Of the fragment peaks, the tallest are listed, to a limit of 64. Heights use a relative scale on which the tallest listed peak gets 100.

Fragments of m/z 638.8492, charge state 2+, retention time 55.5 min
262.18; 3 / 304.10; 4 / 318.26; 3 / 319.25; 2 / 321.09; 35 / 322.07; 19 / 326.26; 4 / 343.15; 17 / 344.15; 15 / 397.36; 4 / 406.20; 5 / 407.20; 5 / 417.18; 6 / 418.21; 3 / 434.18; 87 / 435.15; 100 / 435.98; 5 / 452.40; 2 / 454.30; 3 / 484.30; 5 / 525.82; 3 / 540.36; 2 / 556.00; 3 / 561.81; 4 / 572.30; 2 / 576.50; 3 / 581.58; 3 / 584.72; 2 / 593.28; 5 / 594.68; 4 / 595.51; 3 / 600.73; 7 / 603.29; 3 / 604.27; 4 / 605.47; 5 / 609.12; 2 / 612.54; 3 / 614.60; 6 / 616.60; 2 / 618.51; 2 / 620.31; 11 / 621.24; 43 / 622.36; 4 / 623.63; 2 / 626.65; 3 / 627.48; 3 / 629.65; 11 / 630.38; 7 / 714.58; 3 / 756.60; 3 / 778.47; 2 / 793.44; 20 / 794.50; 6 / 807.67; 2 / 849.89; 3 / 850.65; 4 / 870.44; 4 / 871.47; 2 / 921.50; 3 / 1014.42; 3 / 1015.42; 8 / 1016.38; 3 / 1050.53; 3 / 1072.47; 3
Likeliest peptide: LLEQPEIQVAH
Certainty: fair, 70%
Identified fragments: {"326.26": "y3", "454.30": "y4", "484.30": "b4", "629.65": "precursor-H2O²⁺", "793.44": "y7", "794.50": "y7 M+1", "921.50": "y8"}

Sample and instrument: The sample was obtained from Homo sapiens. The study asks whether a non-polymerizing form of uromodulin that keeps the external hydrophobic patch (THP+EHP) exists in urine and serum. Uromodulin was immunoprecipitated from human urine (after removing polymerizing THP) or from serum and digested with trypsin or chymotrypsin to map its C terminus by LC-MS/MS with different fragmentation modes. Conditions of this sample: method: Orbitrap Fusion Lumos, chymotrypsin digest, CID. Enzyme used for proteolysis: chymotrypsin. Fragmentation was carried out by CID. Expect fragment mass errors of up to 0.5 m/z.